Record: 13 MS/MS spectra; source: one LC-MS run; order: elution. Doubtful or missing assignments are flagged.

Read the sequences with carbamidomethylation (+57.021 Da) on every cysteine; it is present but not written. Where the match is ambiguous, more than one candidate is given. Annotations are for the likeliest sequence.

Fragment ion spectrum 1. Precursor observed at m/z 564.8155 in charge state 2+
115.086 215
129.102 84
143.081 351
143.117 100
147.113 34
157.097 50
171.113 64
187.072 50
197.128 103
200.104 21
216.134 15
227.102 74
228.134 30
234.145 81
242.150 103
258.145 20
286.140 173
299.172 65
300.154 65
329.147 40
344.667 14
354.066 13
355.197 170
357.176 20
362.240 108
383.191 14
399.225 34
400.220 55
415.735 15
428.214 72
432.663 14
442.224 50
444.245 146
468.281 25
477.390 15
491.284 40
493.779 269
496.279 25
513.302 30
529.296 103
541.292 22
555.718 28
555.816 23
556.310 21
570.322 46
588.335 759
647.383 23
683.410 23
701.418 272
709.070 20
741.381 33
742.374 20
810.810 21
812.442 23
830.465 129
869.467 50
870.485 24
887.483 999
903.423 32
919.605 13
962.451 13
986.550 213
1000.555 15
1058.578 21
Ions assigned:
147.113,y1 +K
234.145,y2 +S
362.240,y3 +K
491.284,y4 +E
588.335,y5 +P
701.418,y6 +L
830.465,y7 +E
415.735,y7²⁺
887.483,y8 +G
444.245,y8²⁺
986.550,y9 +V
493.779,y9²⁺
529.296,y10²⁺ +A
143.081,b2 +AA
242.150,b3 +V
299.172,b4 +G
428.214,b5 +E
541.292,b6 +L
129.102,y1-H2O
216.134,y2-H2O
570.322,y5-H2O
683.410,y6-H2O
869.467,y8-H2O
115.086,a2
400.220,a5
513.302,a6
555.816,prec-H2O²⁺
143.117,AV-CO internal
157.097,VG internal
171.113,AV internal
187.072,GE internal
227.102,PE internal
228.134,AVG internal
258.145,EK internal
286.140,VGE internal
300.154,GEL internal
355.197,PEK internal
357.176,AVGE internal
399.225,VGEL internal
468.281,LPEK internal
Candidate sequences:
1. AAVGELPEKSK, probability 99%
Cleavages seen: 10 of 10

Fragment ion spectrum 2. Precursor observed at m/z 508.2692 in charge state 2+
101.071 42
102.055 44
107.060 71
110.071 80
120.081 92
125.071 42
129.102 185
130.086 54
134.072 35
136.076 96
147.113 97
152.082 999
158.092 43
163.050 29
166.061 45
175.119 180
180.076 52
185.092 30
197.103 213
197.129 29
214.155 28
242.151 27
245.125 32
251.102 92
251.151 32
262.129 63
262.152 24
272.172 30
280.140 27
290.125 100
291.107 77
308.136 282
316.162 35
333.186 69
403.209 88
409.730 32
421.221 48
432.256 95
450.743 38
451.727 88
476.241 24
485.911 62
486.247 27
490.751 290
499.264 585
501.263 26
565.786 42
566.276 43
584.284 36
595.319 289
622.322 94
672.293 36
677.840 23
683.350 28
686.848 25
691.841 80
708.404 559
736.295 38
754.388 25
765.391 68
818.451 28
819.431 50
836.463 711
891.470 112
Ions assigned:
175.119,y1 +R
262.152,y2 +S
333.186,y3 +A
432.256,y4 +V
595.319,y5 +Y
708.404,y6 +L
836.463,y7 +Q
180.076,b1 +(+42.01)-H
308.136,b2 +Q
421.221,b3 +L
584.284,b4 +Y
683.350,b5 +V
754.388,b6 +A
158.092,y1-NH3
245.125,y2-NH3
316.162,y3-NH3
818.451,y7-H2O
819.431,y7-NH3
409.730,y7-H2O²⁺
290.125,b2-H2O
291.107,b2-NH3
403.209,b3-H2O
566.276,b4-H2O
152.082,a1
280.140,a2
499.264,prec-H2O²⁺
214.155,QL-CO internal
242.151,QL internal
101.071,imm Q
110.071,imm H
136.076,imm Y
Candidate sequences:
1. (+42.01)-HQLYVASR, probability 99%
Cleavages seen: 7 of 7 | Taxon: Homo sapiens

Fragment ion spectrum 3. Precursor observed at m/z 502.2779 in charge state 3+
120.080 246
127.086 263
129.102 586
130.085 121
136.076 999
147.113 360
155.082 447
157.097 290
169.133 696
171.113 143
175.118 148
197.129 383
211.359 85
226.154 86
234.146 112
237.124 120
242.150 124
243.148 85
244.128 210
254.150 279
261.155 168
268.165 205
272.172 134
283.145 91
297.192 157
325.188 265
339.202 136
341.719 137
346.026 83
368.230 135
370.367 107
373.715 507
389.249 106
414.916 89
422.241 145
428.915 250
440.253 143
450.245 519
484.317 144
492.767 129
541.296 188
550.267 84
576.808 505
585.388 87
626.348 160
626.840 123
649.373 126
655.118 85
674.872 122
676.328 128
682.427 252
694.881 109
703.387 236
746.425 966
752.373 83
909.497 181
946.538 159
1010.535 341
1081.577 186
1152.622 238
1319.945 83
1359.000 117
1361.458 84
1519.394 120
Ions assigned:
147.113,y1 +K
389.249,y3 +NK
649.373,y5 +M(+15.99)L
325.188,y5²⁺
746.425,y6 +P
373.715,y6²⁺
909.497,y7 +Y
1010.535,y8 +T
1081.577,y9 +A
541.296,y9²⁺
1152.622,y10 +A
576.808,y10²⁺
626.348,y11²⁺ +V
674.872,y12²⁺ +P
703.387,y13²⁺ +G
157.097,b2 +VG
254.150,b3 +P
130.085,y1-NH3
682.427,y6-CH4SO
341.719,y6-CH4SO²⁺
946.538,y8-CH4SO
129.102,a2
226.154,a3
127.086,GP-CO internal
155.082,GP internal
169.133,PV-CO internal
171.113,VA internal
197.129,PV internal
242.150,VAA internal
243.148,NK internal
244.128,AAT internal
268.165,PVA internal
339.202,PVAA internal
440.253,PVAAT internal
136.076,imm Y
Candidate sequences:
1. VGPVAATYPM(+15.99)LNKK, probability 95%
Cleavages seen: 11 of 13 | Taxon: Homo sapiens

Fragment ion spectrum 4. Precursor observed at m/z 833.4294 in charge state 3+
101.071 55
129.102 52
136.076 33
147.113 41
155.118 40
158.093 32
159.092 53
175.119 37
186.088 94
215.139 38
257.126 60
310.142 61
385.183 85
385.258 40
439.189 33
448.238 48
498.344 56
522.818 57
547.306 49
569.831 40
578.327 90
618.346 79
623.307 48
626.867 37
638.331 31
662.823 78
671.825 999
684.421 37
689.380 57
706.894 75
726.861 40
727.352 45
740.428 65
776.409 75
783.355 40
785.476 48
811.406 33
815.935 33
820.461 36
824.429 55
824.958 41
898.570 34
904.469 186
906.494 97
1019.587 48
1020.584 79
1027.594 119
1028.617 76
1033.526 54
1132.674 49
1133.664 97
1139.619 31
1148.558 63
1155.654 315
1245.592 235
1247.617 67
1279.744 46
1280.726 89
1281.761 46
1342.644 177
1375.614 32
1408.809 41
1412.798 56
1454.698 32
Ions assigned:
175.119,y1 +R
448.238,y3 +CL
547.306,y4 +V
618.346,y5 +A
689.380,y6 +A
776.409,y7 +S
904.469,y9 +AG
1033.526,y10 +E
1148.558,y11 +D
1245.592,y12 +P
623.307,y12²⁺
1342.644,y13 +P
671.825,y13²⁺
129.102,b2²⁺ +KK
385.258,b3 +Q
498.344,b4 +I
684.421,b5 +W
785.476,b6 +T
1027.594,b8 +LE
1155.654,b9 +Q
578.327,b9²⁺
626.867,b10²⁺ +P
158.093,y1-NH3
662.823,y13-H2O²⁺
726.861,y14-H2O²⁺
727.352,y14-NH3²⁺
824.429,b14-NH3²⁺
215.139,TL internal
310.142,PPD internal
101.071,imm Q
159.092,imm W
Candidate sequences:
1. KKQIWTLEQPPDEAGSAAVCLR isolated at M+1, probability 90%
Cleavages seen: 17 of 21 | Taxon: Homo sapiens

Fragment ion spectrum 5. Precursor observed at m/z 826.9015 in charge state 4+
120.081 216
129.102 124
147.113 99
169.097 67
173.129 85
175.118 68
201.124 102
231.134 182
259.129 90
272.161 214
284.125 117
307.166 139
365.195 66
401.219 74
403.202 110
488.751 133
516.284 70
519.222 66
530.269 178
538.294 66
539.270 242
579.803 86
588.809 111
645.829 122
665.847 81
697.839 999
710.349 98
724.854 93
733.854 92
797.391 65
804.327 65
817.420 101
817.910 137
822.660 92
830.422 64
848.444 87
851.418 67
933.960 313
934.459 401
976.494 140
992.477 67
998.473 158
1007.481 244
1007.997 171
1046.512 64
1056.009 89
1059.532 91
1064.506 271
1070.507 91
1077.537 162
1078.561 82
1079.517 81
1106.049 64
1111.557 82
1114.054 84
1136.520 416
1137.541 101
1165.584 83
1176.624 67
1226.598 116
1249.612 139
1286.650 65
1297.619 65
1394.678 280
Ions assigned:
147.113,y1 +K
538.294,y4 +YVE
933.960,y16²⁺
1007.481,y17²⁺ +F
1064.506,y18²⁺ +N
1114.054,y19²⁺ +V
976.494,b8
488.751,b8²⁺
1077.537,b9 +T
539.270,b9²⁺
1176.624,b10 +V
588.809,b10²⁺
645.829,b11²⁺ +N
129.102,y1-H2O
259.129,y2-NH3
998.473,y17-H2O²⁺
1056.009,y18-NH3²⁺
1059.532,b9-H2O
530.269,b9-H2O²⁺
579.803,b10-H2O²⁺
710.349,b12-H2O²⁺
120.081,imm F
934.459,y16²⁺ 13C
Candidate sequences:
1. KLYHSEAFTVNFGDTEEAKKQINDYVEK isolated at M+1, probability 35%
2. KLYHSEAFTVNFGDTEEAKKQIN(+0.98)DYVEK, probability 35%
3. KLYHSEAFTVNFGDTEEAKKQ(+0.98)INDYVEK, probability 20%
Taxon: Homo sapiens

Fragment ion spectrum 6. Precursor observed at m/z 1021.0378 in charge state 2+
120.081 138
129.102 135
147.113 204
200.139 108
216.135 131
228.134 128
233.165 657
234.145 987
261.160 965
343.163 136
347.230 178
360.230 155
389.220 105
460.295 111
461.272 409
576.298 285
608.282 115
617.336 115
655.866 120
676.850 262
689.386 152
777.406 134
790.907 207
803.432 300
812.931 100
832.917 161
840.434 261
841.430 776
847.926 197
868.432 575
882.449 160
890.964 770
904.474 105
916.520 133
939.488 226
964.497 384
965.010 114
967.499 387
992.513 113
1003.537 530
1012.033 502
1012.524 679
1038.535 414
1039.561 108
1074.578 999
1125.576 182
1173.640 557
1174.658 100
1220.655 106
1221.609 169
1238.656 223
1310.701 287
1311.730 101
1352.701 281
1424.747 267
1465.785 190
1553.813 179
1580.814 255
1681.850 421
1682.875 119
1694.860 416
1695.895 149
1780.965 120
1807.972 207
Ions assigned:
147.113,y1 +K
234.145,y2 +S
347.230,y3 +I
461.272,y4 +N
576.298,y5 +D
689.386,y6 +L
803.432,y7 +N
916.520,y8 +L
1003.537,y9 +S
1074.578,y10 +A
1173.640,y11 +V
1310.701,y12 +H
655.866,y12²⁺
1424.747,y13 +N
1553.813,y14 +E
777.406,y14²⁺
812.931,y15²⁺ +A
1681.850,y16 +G
841.430,y16²⁺
890.964,y17²⁺ +V
964.497,y18²⁺ +F
261.160,b2 +LF
360.230,b3 +V
617.336,b6 +GAE
868.432,b8 +NH
967.499,b9 +V
1038.535,b10 +A
1125.576,b11 +S
1238.656,b12 +L
1352.701,b13 +N
676.850,b13²⁺
1465.785,b14 +L
1580.814,b15 +D
790.907,b15²⁺
1694.860,b16 +N
847.926,b16²⁺
904.474,b17²⁺ +I
129.102,y1-H2O
216.135,y2-H2O
832.917,y16-NH3²⁺
882.449,y17-NH3²⁺
1220.655,b12-H2O
1221.609,b12-NH3
939.488,b18-NH3²⁺
233.165,a2
840.434,a8
1012.033,prec-H2O²⁺
1012.524,prec-NH3²⁺
200.139,LN-CO internal
228.134,LN internal
343.163,NLD internal
120.081,imm F
Candidate sequences:
1. LFVGAENHVASLNLDNISK, probability 99%
Cleavages seen: 18 of 18 | Taxon: Homo sapiens

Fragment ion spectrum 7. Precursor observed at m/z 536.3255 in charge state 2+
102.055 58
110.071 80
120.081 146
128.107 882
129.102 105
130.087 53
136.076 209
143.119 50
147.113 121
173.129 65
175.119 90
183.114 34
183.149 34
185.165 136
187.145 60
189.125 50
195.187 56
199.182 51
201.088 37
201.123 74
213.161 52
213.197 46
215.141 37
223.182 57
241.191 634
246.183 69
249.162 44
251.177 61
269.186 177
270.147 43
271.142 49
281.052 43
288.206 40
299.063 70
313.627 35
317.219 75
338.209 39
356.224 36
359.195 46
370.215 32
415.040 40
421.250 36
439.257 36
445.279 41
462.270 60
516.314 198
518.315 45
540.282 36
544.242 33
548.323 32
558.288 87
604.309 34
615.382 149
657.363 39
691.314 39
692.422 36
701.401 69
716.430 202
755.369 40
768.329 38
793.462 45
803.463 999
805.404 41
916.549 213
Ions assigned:
147.113,y1 +K
246.183,y2 +V
317.219,y3 +A
445.279,y4 +Q
516.314,y5 +A
615.382,y6 +V
716.430,y7 +T
803.463,y8 +S
916.549,y9 +L
269.186,b2 +(+42.01)-LL
129.102,y1-H2O
130.087,y1-NH3
251.177,b2-H2O
338.209,b3-H2O
439.257,b4-H2O
128.107,a1
241.191,a2
173.129,LS-CO internal
183.114,LS-H2O internal
201.123,LS internal
271.142,AQA internal
359.195,STVA internal
Candidate sequences:
1. (+42.01)-LLSTVAQAVK, probability 99%
Cleavages seen: 9 of 9 | Taxon: Homo sapiens

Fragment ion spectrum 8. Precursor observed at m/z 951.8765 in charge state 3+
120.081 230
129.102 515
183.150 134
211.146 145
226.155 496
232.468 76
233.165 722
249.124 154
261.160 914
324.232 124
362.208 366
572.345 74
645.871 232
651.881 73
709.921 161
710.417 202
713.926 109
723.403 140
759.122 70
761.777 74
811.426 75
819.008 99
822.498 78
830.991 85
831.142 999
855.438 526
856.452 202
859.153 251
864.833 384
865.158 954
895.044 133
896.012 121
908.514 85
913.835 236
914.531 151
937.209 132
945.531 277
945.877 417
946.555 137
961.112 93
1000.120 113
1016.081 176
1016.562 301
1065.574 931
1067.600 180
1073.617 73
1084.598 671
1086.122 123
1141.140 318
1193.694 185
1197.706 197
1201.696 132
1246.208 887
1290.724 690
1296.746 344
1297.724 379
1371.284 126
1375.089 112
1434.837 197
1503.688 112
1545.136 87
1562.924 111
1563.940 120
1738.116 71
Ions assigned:
855.438,y7
1065.574,y9 +PI
1290.724,y11 +PK
645.871,y11²⁺
1084.598,y18²⁺
1141.140,y19²⁺ +L
1246.208,y21²⁺ +PL
831.142,y21³⁺
1296.746,y22²⁺ +T
261.160,b2 +IF
362.208,b3 +T
572.345,b5 +PL
233.165,a2
945.531,prec-H2O³⁺
183.150,PL-CO internal
211.146,PL internal
226.155,KP internal
249.124,FT internal
324.232,PLL internal
120.081,imm F
Candidate sequences:
1. IFTPLLHQIELEKPKPIPYIYGSR isolated at M+1, probability 90%
Cleavages seen: 7 of 23 | Taxon: Homo sapiens

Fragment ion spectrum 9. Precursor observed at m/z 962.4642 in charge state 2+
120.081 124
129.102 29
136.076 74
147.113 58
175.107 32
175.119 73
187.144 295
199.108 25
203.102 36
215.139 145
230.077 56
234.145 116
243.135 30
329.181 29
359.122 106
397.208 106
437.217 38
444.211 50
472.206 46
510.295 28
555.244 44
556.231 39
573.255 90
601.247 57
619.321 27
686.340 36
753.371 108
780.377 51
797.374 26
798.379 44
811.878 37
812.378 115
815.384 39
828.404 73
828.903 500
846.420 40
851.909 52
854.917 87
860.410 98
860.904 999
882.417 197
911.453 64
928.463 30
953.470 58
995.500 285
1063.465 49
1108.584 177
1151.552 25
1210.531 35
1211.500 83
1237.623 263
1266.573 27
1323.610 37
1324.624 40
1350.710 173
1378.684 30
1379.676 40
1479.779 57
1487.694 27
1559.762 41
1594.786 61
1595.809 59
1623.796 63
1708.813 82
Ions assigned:
175.119,y1 +R
437.217,y3 +FD
753.371,y6 +GMK
882.417,y7 +E
995.500,y8 +I
1108.584,y9 +I
1237.623,y10 +E
619.321,y10²⁺
1350.710,y11 +L
1479.779,y12 +E
1594.786,y13 +D
1708.813,y14 +N
854.917,y14²⁺
911.453,y15²⁺ +L
215.139,b2 +TL
329.181,b3 +N
444.211,b4 +D
573.255,b5 +E
686.340,b6 +L
815.384,b7 +E
928.463,b8 +I
555.244,b5-H2O
556.231,b5-NH3
797.374,b7-H2O
187.144,a2
953.470,prec-NH3²⁺
230.077,ND internal
243.135,EL internal
359.122,NDE internal
472.206,LNDE internal
120.081,imm F
798.379,b7-H2O 13C
Candidate sequences:
1. TLNDELEIIEGMKFDR isolated at M+1, probability 90%
Cleavages seen: 12 of 15 | Taxon: Homo sapiens

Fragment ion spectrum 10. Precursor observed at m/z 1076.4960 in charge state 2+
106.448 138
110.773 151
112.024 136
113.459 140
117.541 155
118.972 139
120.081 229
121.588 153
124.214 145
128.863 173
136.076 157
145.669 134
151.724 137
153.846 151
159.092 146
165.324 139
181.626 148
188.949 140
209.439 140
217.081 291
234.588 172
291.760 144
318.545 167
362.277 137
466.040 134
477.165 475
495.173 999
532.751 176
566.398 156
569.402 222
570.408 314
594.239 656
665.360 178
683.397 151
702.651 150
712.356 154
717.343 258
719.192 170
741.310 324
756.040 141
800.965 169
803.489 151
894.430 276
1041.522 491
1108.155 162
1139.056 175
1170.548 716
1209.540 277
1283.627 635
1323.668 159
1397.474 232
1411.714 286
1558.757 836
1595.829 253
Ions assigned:
665.360,y6
894.430,y8 +ND
1170.548,y10 +EF
1283.627,y11 +L
1558.757,y13 +FQ
217.081,b2 +(+42.01)-SS
495.173,b4 +YD
594.239,b5 +V
741.310,b6 +F
477.165,b4-H2O
120.081,imm F
136.076,imm Y
Candidate sequences:
1. (+42.01)-SSYDVFQLEFNDGAYNIK, probability 90%
Cleavages seen: 8 of 17 | Taxon: Homo sapiens

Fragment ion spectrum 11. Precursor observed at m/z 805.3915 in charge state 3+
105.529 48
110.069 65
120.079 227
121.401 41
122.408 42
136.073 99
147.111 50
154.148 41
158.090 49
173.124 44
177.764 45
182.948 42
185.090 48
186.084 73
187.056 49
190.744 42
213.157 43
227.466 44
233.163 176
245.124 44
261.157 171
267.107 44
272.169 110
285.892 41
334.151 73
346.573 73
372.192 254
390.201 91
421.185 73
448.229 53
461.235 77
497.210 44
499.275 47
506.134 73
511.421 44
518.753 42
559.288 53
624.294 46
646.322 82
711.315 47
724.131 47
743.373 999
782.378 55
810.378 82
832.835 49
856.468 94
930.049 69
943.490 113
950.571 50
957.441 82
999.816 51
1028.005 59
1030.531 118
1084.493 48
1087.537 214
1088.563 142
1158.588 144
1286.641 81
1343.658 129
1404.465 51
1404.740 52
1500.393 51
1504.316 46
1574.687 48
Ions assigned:
272.169,y2 +PR
559.288,y4 +TW
646.322,y5 +S
743.373,y6 +P
372.192,y6²⁺
856.468,y7 +I
943.490,y8 +S
1030.531,y9 +S
1087.537,y10 +G
1158.588,y11 +A
1286.641,y12 +Q
1343.658,y13 +G
261.157,b2 +IF
390.201,b3 +E
461.235,b4 +A
624.294,b5 +Y
810.378,b6 +W
957.441,b7 +F
158.090,y1-NH3
233.163,a2
782.378,a6
185.090,PS internal
186.084,GQ internal
334.151,WF internal
421.185,AYW internal
120.079,imm F
136.073,imm Y
Candidate sequences:
1. IFEAYWFLGQAGSSIPSTWPR isolated at M+1, probability 90%
Cleavages seen: 17 of 20 | Taxon: Homo sapiens

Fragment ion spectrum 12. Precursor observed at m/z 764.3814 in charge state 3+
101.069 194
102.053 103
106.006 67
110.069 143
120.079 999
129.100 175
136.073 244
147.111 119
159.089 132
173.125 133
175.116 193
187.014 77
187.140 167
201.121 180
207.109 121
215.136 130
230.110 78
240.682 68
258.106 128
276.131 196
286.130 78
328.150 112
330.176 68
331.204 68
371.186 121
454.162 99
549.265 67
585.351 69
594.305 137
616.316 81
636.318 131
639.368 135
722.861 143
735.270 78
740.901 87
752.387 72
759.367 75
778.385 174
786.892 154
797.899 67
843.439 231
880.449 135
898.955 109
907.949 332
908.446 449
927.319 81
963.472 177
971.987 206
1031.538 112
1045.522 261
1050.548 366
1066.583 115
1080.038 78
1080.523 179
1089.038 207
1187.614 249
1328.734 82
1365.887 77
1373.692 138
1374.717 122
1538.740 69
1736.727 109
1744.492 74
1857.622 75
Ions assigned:
175.116,y1 +R
752.387,y6
880.449,y7 +Q
1050.548,y9 +GL
1187.614,y10 +H
594.305,y10²⁺
1373.692,y11 +W
722.861,y12²⁺ +A
786.892,y13²⁺ +Q
843.439,y14²⁺ +L
907.949,y15²⁺ +E
971.987,y16²⁺ +Q
1045.522,y17²⁺ +F
1089.038,y18²⁺ +S
201.121,b2 +LS
1538.740,b13
778.385,y13-NH3²⁺
898.955,y15-H2O²⁺
963.472,y16-NH3²⁺
1080.038,y18-H2O²⁺
1080.523,y18-NH3²⁺
330.176,b3-H2O
173.125,a2
230.110,QT internal
258.106,QE internal
276.131,FQ internal
101.069,imm Q
102.053,imm E
110.069,imm H
120.079,imm F
159.089,imm W
908.446,y15²⁺ 13C
Candidate sequences:
1. LSFQELQAWHGLQTFSLER isolated at M+1, probability 90%
Cleavages seen: 13 of 18 | Taxon: Homo sapiens

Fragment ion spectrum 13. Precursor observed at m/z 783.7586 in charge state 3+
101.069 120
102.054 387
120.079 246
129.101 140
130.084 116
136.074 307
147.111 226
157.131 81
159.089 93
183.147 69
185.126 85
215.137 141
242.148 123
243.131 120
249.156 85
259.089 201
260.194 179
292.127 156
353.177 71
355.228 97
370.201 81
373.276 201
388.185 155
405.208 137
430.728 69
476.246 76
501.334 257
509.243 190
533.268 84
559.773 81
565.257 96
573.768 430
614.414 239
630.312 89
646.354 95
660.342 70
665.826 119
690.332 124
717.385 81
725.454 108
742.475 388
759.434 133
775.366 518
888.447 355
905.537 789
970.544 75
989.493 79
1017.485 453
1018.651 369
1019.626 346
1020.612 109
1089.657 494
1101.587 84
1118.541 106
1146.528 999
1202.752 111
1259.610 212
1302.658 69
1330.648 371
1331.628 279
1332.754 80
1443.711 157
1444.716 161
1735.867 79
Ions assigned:
147.111,y1 +K
260.194,y2 +L
373.276,y3 +L
501.334,y4 +Q
614.414,y5 +I
742.475,y6 +Q
905.537,y7 +Y
1089.657,y9 +AL
1202.752,y10 +L
660.342,b5
775.366,b6 +D
388.185,b6²⁺
888.447,b7 +L
1017.485,b8 +E
509.243,b8²⁺
1146.528,b9 +E
573.768,b9²⁺
1259.610,b10 +L
630.312,b10²⁺
1330.648,b11 +A
665.826,b11²⁺
1443.711,b12 +L
1101.587,b18²⁺
129.101,y1-H2O
130.084,y1-NH3
725.454,y6-NH3
565.257,b9-NH3²⁺
989.493,a8
1118.541,a9
1302.658,a11
157.131,LA-CO internal
185.126,LA internal
215.137,LE-CO internal
242.148,QI internal
243.131,LE internal
259.089,EE internal
292.127,YQ internal
355.228,IQL internal
370.201,QIQ internal
405.208,LYQ internal
476.246,ALYQ internal
533.268,YQIQ internal
101.069,imm Q
102.054,imm E
120.079,imm F
136.074,imm Y
1444.716,b12 13C
Candidate sequences:
1. FRLENDLEELALYQIQLLK isolated at M+1, probability 90%
Cleavages seen: 14 of 18 | Taxon: Homo sapiens

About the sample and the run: Species sampled: Homo sapiens. Protease: trypsin. Fragmentation: HCD.